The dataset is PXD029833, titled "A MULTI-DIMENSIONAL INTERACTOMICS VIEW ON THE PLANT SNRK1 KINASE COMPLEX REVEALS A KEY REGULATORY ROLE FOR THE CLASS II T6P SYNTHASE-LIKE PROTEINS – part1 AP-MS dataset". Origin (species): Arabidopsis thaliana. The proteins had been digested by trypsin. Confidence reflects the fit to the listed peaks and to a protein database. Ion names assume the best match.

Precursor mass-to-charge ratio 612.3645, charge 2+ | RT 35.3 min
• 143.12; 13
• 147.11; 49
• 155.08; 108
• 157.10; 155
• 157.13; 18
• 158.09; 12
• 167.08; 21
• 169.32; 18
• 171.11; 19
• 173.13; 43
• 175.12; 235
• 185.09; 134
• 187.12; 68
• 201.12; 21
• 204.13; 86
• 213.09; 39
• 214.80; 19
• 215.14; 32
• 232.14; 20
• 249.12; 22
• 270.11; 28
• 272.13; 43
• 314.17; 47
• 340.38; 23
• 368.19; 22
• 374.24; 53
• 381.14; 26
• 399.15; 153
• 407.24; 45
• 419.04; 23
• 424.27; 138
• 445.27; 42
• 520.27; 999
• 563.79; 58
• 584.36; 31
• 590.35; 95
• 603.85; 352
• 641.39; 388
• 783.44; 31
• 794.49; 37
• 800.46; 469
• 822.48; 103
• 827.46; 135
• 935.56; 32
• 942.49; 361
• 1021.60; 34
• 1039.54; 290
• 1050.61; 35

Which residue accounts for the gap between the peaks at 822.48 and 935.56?
The gap comes to 113.08. The residue that fits is leucine or isoleucine (L/I), residue mass 113.08.

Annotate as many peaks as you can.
{"y1 +R": 175.12, "y7": 800.46, "b2 +GP": 155.08, "b4 +LR": 424.27, "b8": 822.48, "b9 +L": 935.56, "y2-NH3": 272.13, "y5-H2O": 584.36, "y7-NH3": 783.44, "b4-NH3": 407.24, "a8": 794.49, "parent-NH3++": 603.85}

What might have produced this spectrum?
1. GPLRPTTVLNR (0.98)

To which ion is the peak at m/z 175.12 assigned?
That peak, m/z 175.12, is y1: the last residue (R), charge 1+.

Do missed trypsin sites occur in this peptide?
No missed cleavages.

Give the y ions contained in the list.
y1 and y7.

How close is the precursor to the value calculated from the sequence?
The mass error is -0.1 ppm, as the calculated m/z is 612.3646.